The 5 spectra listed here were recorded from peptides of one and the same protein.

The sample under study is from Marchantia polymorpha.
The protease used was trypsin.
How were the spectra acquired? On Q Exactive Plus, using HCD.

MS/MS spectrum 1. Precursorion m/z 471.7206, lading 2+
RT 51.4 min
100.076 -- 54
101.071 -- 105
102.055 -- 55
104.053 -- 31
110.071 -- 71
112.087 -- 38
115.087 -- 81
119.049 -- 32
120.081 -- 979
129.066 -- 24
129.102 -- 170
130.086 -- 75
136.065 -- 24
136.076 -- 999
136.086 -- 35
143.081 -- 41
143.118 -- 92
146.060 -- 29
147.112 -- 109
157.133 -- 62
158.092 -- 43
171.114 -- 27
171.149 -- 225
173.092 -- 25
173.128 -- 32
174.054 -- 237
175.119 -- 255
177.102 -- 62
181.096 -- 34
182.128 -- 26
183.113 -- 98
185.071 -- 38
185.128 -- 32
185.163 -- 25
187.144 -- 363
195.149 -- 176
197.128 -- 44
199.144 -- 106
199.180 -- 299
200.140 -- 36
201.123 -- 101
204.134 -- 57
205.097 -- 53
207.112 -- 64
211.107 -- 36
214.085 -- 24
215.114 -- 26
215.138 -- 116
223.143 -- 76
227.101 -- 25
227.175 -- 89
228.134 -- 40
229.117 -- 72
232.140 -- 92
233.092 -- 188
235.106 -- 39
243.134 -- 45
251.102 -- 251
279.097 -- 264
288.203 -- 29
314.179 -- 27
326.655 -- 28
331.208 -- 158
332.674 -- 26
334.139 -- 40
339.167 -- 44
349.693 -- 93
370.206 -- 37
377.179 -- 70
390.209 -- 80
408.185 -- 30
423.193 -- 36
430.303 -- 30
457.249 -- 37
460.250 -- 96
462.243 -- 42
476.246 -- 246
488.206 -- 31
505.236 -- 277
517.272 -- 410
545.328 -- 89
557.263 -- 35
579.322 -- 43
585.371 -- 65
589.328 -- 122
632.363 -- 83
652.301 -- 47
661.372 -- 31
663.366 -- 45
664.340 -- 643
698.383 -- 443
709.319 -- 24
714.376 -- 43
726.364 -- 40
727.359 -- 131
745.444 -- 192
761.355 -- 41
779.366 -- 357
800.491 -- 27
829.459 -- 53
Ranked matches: {"YDFGEVGR": "confident"}
Annotated peaks: Y immonium 136.08 | F immonium 120.08 | y(6)+ 664.34 | y(5)+ 517.27 | y(7)+ 779.37 | b(2)+ 279.10 | y(1)+ 175.12 | a(2)+ 251.10 | y(3)+ 331.21 | internal EV-CO 201.12 | y(4)+ 460.25 | y(2)+ 232.14 | internal EV 229.12 | internal FG-CO 177.10 | E immonium 102.06 | internal FG 205.10 | y(1)-NH3+ 158.09 | y(7)-H2O+ 761.36 | internal FGE 334.14 | R-NH3 immonium 112.09 | internal EV-H2O 211.11 | y(3)-NH3+ 314.18 | y(6)++ 332.67 | y(2)-NH3+ 215.11

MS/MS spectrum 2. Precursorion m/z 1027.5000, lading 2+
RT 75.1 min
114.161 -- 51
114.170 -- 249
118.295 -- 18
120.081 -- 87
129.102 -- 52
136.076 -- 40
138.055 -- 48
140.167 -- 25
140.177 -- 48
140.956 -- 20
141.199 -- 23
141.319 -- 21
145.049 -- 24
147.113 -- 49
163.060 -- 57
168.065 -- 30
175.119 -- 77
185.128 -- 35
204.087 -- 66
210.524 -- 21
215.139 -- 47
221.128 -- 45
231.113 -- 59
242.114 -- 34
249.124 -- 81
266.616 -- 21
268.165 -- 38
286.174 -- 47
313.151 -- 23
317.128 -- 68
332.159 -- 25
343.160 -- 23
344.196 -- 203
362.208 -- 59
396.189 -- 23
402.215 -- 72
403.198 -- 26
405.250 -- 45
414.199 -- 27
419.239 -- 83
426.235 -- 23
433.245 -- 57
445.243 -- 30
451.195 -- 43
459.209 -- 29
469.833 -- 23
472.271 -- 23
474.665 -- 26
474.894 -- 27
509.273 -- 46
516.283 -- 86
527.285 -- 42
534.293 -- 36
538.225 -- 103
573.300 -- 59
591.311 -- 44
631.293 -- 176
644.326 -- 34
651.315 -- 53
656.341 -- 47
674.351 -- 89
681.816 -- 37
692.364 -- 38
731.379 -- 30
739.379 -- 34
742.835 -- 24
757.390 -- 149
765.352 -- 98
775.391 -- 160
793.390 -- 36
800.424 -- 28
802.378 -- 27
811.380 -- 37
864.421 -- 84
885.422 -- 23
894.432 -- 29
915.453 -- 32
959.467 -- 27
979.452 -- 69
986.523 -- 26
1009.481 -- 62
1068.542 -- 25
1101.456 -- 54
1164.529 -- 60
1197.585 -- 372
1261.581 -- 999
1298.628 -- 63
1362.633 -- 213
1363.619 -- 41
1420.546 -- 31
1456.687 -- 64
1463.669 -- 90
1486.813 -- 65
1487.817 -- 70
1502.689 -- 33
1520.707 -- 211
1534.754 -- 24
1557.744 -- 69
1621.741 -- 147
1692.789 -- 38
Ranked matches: {"FTLATGTTPGQDVNLSM[Oxidation]ER": "confident"}
Annotated peaks: y(11)+ 1261.58 | y(11)-CH4SO+ 1197.59 | y(12)+ 1362.63 | y(14)+ 1520.71 | b(3)-H2O+ 344.20 | y(11)++ 631.29 | b(8)-H2O+ 775.39 | y(15)+ 1621.74 | y(4)+ 538.23 | y(6)+ 765.35 | y(13)+ 1463.67 | b(7)-H2O+ 674.35 | F immonium 120.08 | b(5)-H2O+ 516.28 | y(7)+ 864.42 | b(2)+ 249.12 | y(1)+ 175.12 | y(15)-CH4SO+ 1557.74 | y(8)+ 979.45 | y(12)-CH4SO+ 1298.63 | y(10)+ 1164.53 | b(2)-H2O+ 231.11 | b(6)-H2O+ 573.30 | b(3)+ 362.21 | b(4)+ 433.25 | y(5)+ 651.32 | internal TLA 286.17 | internal TL 215.14 | a(4)+ 405.25 | a(2)+ 221.13 | b(6)+ 591.31 | y(3)+ 451.20 | internal TLA-H2O 268.17 | b(7)+ 692.36 | y(16)+ 1692.79 | y(15)++ 811.38 | y(12)++ 681.82 | b(5)+ 534.29 | internal LA 185.13 | y(14)-H2O+ 1502.69 | y(8)-CH4SO+ 915.45 | y(17)-H2O++ 894.43 | y(7)-CH4SO+ 800.42 | y(15)-H2O++ 802.38 | internal QDV 343.16

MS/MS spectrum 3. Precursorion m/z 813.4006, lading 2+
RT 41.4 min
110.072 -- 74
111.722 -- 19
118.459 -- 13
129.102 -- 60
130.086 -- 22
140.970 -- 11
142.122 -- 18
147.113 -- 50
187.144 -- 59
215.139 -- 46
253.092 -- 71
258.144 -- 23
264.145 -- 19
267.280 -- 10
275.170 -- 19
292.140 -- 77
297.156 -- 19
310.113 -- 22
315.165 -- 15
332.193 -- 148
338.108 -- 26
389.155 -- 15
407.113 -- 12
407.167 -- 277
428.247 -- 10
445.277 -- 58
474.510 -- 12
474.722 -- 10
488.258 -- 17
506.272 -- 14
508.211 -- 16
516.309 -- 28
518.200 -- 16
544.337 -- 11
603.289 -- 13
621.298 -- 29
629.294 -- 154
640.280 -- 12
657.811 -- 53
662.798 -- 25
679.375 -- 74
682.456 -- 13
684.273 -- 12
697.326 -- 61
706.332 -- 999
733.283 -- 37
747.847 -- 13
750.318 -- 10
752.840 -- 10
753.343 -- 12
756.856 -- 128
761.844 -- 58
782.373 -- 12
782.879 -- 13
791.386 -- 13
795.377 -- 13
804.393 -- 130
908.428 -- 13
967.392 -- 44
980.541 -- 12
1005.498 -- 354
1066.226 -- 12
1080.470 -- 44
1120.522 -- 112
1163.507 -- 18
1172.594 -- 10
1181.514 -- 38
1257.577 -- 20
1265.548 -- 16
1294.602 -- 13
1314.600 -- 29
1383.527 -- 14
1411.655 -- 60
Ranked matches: {"ITPGHDPNDYAIGQK": "confident"}
Annotated peaks: y(13)++ 706.33 | y(9)+ 1005.50 | internal PGHD 407.17 | y(11)++ 629.29 | y(3)+ 332.19 | parent-H2O++ 804.39 | y(14)++ 756.86 | y(10)+ 1120.52 | internal PGH 292.14 | y(6)+ 679.38 | H immonium 110.07 | internal HD 253.09 | y(13)-H2O++ 697.33 | y(1)-H2O+ 129.10 | y(13)+ 1411.66 | a(2)+ 187.14 | y(4)+ 445.28 | y(12)++ 657.81 | y(1)+ 147.11 | b(2)+ 215.14 | b(11)+ 1181.51 | y(12)+ 1314.60 | b(6)+ 621.30 | y(5)+ 516.31 | y(2)-NH3+ 258.14 | y(1)-NH3+ 130.09 | internal GHD 310.11 | y(11)+ 1257.58 | y(2)+ 275.17 | b(11)-H2O+ 1163.51 | b(5)-H2O+ 488.26 | y(3)-NH3+ 315.17 | b(5)+ 506.27 | y(14)-H2O++ 747.85 | b(6)-H2O+ 603.29 | b(12)+ 1294.60 | y(4)-NH3+ 428.25

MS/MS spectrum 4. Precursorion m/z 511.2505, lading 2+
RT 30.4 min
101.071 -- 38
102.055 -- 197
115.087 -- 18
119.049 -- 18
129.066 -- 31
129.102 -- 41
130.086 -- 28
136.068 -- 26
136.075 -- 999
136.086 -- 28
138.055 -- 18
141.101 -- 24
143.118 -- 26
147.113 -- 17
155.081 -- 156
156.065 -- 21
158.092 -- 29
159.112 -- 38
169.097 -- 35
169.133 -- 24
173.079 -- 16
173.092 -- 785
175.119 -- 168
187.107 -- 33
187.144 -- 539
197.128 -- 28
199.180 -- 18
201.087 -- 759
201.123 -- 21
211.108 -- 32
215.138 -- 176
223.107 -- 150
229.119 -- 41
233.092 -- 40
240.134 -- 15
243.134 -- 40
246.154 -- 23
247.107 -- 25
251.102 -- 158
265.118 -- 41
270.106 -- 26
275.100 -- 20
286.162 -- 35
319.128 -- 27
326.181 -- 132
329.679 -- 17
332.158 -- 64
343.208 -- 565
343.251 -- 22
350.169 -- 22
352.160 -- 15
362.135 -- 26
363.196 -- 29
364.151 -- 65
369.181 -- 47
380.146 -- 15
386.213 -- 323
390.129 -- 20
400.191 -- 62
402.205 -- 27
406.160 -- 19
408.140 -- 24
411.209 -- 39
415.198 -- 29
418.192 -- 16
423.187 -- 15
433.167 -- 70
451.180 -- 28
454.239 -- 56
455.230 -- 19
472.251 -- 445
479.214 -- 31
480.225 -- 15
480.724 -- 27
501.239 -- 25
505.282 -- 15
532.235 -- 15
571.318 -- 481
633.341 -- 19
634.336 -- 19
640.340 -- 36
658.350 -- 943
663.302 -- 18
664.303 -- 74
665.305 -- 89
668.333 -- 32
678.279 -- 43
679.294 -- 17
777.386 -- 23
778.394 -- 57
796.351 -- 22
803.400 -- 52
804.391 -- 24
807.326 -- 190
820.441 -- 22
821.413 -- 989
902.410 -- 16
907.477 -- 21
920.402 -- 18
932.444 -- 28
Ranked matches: {"AEYSVEPAR": "confident"}
Annotated peaks: Y immonium 136.08 | y(7)+ 821.41 | y(6)+ 658.35 | a(2)+ 173.09 | b(2)+ 201.09 | y(3)+ 343.21 | y(5)+ 571.32 | y(4)+ 472.25 | E immonium 102.06 | y(1)+ 175.12 | internal YS 251.10 | internal YS-CO 223.11 | y(3)-NH3+ 326.18 | b(4)-H2O+ 433.17 | b(3)+ 364.15 | internal YSV-H2O 332.16 | y(4)-H2O+ 454.24 | y(7)-H2O+ 803.40 | internal VE 229.12 | internal YS-H2O 233.09 | y(7)++ 411.21 | internal SV-CO 159.11 | y(6)-H2O+ 640.34 | y(5)++ 286.16 | internal PA 169.10 | internal SV 187.11 | internal VE-H2O 211.11 | internal EYSV 479.21 | y(1)-NH3+ 158.09 | y(8)-H2O+ 932.44 | b(4)+ 451.18 | y(7)-H2O++ 402.21 | internal EYS-H2O 362.14 | y(7)-NH3+ 804.39 | internal PA-CO 141.10 | y(2)+ 246.15 | internal YSV 350.17 | internal VE-CO 201.12 | b(6)+ 679.29 | y(6)++ 329.68 | a(4)+ 423.19 | b(5)-H2O+ 532.24 | internal EYS 380.15

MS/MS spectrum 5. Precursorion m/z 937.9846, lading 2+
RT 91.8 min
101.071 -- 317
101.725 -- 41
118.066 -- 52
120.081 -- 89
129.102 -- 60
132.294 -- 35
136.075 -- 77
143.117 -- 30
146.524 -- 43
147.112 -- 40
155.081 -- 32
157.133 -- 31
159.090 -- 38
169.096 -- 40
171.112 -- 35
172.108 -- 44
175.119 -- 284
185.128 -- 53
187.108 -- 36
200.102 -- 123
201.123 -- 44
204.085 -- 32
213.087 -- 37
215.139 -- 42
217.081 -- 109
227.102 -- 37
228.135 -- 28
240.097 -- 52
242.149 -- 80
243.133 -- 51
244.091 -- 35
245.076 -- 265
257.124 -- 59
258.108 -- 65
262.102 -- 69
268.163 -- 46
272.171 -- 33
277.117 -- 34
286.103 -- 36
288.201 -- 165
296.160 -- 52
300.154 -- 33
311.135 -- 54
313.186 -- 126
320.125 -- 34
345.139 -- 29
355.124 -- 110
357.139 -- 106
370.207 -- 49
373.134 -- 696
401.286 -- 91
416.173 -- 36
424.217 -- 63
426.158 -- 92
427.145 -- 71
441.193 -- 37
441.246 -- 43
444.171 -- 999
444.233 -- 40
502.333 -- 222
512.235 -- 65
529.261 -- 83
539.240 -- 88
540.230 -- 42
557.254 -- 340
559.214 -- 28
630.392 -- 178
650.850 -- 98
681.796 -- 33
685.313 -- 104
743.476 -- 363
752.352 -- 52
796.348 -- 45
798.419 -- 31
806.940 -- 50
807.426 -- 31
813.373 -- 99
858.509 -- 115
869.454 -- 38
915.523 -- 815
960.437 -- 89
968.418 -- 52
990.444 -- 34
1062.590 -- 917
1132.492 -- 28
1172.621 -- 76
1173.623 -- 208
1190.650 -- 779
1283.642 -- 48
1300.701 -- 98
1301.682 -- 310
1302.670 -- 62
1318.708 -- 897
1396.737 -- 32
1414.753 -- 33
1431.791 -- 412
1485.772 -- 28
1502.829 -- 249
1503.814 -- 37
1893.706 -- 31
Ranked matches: {"DEQALQQFGDLQTLIR": "confident"}
Annotated peaks: b(4)+ 444.17 | y(9)+ 1062.59 | y(11)+ 1318.71 | y(8)+ 915.52 | y(10)+ 1190.65 | b(3)+ 373.13 | y(12)+ 1431.79 | y(6)+ 743.48 | b(5)+ 557.25 | Q immonium 101.07 | y(11)-NH3+ 1301.68 | y(1)+ 175.12 | b(2)+ 245.08 | y(13)+ 1502.83 | y(4)+ 502.33 | y(10)-NH3+ 1173.62 | y(5)+ 630.39 | y(2)+ 288.20 | internal QAL 313.19 | internal QA 200.10 | y(7)+ 858.51 | b(3)-H2O+ 355.12 | a(2)+ 217.08 | b(6)+ 685.31 | b(7)+ 813.37 | y(11)-H2O+ 1300.70 | y(11)-H2O++ 650.85 | b(4)-H2O+ 426.16 | y(3)+ 401.29 | F immonium 120.08 | b(8)+ 960.44 | b(5)-H2O+ 539.24 | a(5)+ 529.26 | internal LQ 242.15 | b(4)-NH3+ 427.15 | internal EQ 258.11 | internal QQ 257.12 | internal AL 185.13 | internal EQ-H2O 240.10 | y(14)-H2O++ 806.94 | internal LQQ 370.21 | b(7)-NH3+ 796.35 | internal QA-CO 172.11 | internal QALQ 441.25 | internal TL 215.14 | b(5)-NH3+ 540.23 | a(4)+ 416.17 | internal FGD 320.13 | y(12)-NH3+ 1414.75 | internal AL-CO 157.13 | a(3)+ 345.14 | b(10)+ 1132.49

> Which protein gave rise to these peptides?
valine--tRNA ligase (AXG93_723s1110, A0A176VBH3).

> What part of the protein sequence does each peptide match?
ITPGHDPNDYAIGQK (390-404), FTLATGTTPGQDVNLSMER (669-687), YDFGEVGR (758-765), DEQALQQFGDLQTLIR (849-864), AEYSVEPAR (871-879).

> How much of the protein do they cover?
They cover 7% of the protein, 67 of its 1019 residues.